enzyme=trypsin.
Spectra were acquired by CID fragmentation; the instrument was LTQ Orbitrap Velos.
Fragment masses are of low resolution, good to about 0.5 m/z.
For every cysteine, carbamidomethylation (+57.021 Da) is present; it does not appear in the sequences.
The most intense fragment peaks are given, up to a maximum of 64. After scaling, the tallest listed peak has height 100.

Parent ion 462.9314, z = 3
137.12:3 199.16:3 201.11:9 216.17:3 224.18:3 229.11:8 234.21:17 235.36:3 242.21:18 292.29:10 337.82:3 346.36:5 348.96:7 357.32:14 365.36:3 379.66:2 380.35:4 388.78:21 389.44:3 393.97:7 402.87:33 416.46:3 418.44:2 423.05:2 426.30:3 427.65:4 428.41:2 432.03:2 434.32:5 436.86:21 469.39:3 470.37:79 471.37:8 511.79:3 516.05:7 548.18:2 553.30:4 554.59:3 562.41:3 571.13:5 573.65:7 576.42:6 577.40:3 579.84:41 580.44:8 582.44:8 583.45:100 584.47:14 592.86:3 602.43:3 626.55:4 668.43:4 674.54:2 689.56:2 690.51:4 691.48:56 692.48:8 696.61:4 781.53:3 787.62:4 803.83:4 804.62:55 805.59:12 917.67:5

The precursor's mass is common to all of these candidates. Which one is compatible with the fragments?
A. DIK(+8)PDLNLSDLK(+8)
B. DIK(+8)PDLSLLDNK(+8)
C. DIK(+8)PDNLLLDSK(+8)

C, i.e. DIK(+8)PDNLLLDSK(+8).

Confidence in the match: 99%
Peak labels:
| m/z | ion |
|---|---|
| 242.21 | y(2) |
| 357.32 | y(3) |
| 470.37 | y(4) |
| 583.45 | y(5) |
| 292.29 | y(5)^2 |
| 696.61 | y(6) |
| 348.96 | y(6)^2 |
| 579.84 | y(10)^2 |
| 365.36 | b(3) |
| 691.48 | b(6) |
| 346.36 | b(6)^2 |
| 804.62 | b(7) |
| 402.87 | b(7)^2 |
| 917.67 | b(8) |
| 516.05 | b(9)^2 |
| 201.11 | a(2) |
| 471.37 | y(4) isotope |
| 584.47 | y(5) isotope |
| 692.48 | b(6) isotope |
| 805.59 | b(7) isotope |